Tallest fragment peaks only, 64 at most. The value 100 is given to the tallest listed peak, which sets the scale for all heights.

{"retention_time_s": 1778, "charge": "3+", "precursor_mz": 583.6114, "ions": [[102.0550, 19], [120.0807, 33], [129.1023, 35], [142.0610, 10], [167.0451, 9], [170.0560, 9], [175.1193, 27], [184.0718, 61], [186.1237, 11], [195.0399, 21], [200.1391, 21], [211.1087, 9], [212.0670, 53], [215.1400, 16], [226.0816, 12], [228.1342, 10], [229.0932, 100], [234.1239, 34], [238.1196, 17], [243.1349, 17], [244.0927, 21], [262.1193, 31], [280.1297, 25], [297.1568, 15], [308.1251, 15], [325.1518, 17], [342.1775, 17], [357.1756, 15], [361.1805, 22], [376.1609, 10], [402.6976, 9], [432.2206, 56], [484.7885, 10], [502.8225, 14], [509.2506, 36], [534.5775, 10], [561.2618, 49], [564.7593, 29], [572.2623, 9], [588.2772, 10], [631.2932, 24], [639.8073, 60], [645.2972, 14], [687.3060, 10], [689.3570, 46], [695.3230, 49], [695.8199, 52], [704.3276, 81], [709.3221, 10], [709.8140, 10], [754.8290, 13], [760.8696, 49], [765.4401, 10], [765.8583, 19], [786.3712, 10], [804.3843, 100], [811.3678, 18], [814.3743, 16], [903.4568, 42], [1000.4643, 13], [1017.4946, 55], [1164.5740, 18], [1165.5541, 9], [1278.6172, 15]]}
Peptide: NNLENFNVDKEAGER (near certain, 99%)
Chemical formula: C72H113N23O28 | Calculated monoisotopic mass: 1747.8125 Da | Termini: one end was not made by the enzyme | Order taken from the database: G13-E14
Peak assignments: [(102.0550, "imm E"), (120.0807, "imm F"), (175.1193, "y1"), (200.1391, "int NL-CO"), (212.0670, "b2-NH3"), (215.1400, "int LE-CO"), (226.0816, "int EN-H2O"), (228.1342, "int NL"), (229.0932, "b2"), (234.1239, "int NF-CO"), (243.1349, "int LE"), (244.0927, "int EN"), (262.1193, "int NF"), (325.1518, "b3-NH3"), (342.1775, "b3"), (357.1756, "int NLE"), (361.1805, "y3"), (376.1609, "int NFN"), (402.6976, "y7++"), (432.2206, "y4"), (509.2506, "y9++"), (561.2618, "y5"), (631.2932, "y11-NH3++"), (639.8073, "y11++"), (689.3570, "y6"), (695.3230, "y12-H2O++"), (695.8199, "y12-NH3++"), (704.3276, "y12++"), (760.8696, "y13++"), (786.3712, "y7-H2O"), (804.3843, "y7"), (903.4568, "y8"), (1000.4643, "y9-NH3"), (1017.4946, "y9"), (1164.5740, "y10"), (1278.6172, "y11")]

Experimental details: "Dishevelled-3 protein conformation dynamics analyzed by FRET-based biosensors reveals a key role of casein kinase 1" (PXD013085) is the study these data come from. The origin of the sample is Homo sapiens. Protease for the digest: trypsin. Fragmentation was carried out by HCD.